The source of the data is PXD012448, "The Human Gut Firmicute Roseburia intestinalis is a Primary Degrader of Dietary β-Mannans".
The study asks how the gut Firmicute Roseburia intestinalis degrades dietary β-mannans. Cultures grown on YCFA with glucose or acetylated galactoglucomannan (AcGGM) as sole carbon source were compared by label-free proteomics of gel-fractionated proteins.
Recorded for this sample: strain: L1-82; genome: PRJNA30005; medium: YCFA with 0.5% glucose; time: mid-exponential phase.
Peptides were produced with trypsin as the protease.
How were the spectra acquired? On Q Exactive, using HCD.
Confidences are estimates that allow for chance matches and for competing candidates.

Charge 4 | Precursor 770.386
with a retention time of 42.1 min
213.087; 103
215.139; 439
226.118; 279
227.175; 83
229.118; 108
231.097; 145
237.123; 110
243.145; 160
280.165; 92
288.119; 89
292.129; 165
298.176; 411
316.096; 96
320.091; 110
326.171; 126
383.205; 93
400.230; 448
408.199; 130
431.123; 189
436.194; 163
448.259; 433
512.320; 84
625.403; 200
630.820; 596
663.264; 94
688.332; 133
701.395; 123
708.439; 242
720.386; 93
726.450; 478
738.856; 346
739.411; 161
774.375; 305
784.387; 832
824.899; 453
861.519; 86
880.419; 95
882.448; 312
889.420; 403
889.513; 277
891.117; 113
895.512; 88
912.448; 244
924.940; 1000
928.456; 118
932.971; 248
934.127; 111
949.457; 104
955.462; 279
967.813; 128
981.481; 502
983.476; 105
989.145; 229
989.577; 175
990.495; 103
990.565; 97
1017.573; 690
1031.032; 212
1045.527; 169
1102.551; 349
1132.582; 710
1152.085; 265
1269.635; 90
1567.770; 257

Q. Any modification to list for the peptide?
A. Yes, the peptide has oxidation on M5.

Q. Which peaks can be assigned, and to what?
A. y_3+ +PQR = 400.230 | y_6+ +PLE = 739.411 | y_7+ +R = 895.512 | y_7++ = 448.259 | y_10++ +YSD = 630.820 | y_11++ +D = 688.332 | y_12++ +T = 738.856 | y_13++ +A = 774.375 | y_14++ +T = 824.899 | y_15++ +E = 889.420 | y_16++ +A = 924.940 | y_17++ +I = 981.481 | y_18++ +K = 1045.527 | y_19++ +N = 1102.551 | y_20++ +V = 1152.085 | y_24+++ = 912.448 | y_25+++ +E = 955.462 | y_26+++ +T = 989.145 | b_2+ +IT = 215.139 | b_6+ = 663.264 | y_3-NH3+ = 383.205 | y_15-H2O++ = 880.419 | b_3-H2O+ = 326.171 | int(TE-H2O) = 213.087 | int(PQ) = 226.118 | int(DI) = 229.118 | int(TE) = 231.097 | int(NK) = 243.145 | int(TEG) = 288.119 | int(GM[Oxidation]D) = 320.091

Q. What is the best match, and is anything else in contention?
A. ITEGM[Oxidation]DIVNKIAETATDYSDRPLEPQR
Conf.: 99%
Likely interfering peptide: IREILTYQPVTPVPNSHPSVEGIFMPR (4+), giving b_4+ = 512.320 | b_5+ = 625.403 | y_6+ = 720.386 | b_6+ = 726.450 | b_7+ = 889.513 | b_8+ = 1017.573 | y_10+ = 1132.582 | y_11+ = 1269.635 | y_14+ = 1567.770